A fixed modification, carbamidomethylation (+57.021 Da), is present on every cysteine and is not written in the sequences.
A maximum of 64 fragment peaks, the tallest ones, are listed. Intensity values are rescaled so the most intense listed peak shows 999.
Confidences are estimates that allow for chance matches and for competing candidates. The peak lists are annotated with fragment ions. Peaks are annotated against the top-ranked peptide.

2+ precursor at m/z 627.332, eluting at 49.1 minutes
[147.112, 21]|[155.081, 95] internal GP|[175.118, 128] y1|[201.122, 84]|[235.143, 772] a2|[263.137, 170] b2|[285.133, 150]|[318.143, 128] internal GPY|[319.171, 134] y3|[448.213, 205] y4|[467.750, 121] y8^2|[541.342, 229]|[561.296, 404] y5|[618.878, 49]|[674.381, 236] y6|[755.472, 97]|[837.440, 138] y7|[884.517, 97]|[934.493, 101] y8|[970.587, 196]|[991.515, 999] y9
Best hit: YVGPYLLEGSR (confidence 99%)
Intensity explained: 80% | Observed mass: 1252.649 Da

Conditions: Proteolysis was carried out with trypsin. Instrument = Q Exactive.